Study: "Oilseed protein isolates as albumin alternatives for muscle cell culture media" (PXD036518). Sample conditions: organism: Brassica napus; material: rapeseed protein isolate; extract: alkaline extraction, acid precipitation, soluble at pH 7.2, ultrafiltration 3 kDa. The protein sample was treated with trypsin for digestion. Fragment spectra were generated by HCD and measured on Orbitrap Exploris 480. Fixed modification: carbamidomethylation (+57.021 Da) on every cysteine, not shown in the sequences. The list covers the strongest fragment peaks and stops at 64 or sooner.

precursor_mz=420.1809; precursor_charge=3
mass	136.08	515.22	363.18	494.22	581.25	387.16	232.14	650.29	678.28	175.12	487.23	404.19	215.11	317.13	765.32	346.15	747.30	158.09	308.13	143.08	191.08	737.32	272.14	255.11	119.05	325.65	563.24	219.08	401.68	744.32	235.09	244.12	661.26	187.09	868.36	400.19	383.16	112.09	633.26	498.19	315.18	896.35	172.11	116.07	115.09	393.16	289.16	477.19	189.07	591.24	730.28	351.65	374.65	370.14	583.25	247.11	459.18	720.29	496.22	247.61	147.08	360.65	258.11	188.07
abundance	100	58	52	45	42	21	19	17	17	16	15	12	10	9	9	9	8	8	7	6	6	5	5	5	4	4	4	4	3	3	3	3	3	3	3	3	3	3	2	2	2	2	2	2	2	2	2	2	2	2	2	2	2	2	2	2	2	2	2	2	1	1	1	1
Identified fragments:
- y1+ +R, 175.12
- y2+ +G, 232.14
- y3+ +M, 363.18
- y4+ +M, 494.22
- y4++, 247.61
- y5+ +S, 581.25
- y6+ +Y, 744.32
- b2+ +DR, 272.14
- b3+ +D, 387.16
- b4+ +Q, 515.22
- b4++, 258.11
- b5+ +Y, 678.28
- b6+ +S, 765.32
- b6++, 383.16
- b7+ +M, 896.35
- y1-NH3+, 158.09
- y2-NH3+, 215.11
- y3-NH3+, 346.15
- y4-NH3+, 477.19
- y5-H2O+, 563.24
- b2-NH3+, 255.11
- b3-NH3+, 370.14
- b4-NH3+, 498.19
- b5-NH3+, 661.26
- b6-H2O+, 747.30
- b6-NH3++, 374.65
- a4+, 487.23
- a5+, 650.29
- a6+, 737.32
- a7+, 868.36
- internal-MG, 189.07
- internal-SM-CO, 191.08
- internal-SM, 219.08
- internal-RDQ, 400.19
- Imm-R-NH3, 112.09
- Imm-Y, 136.08
Best match: DRDQYSMMGR (99%)
Mods: none
Formula: C49H79N17O18S2
Calculated mass: 1257.5230 Da
Backbone bonds with an ion: 8 of 9
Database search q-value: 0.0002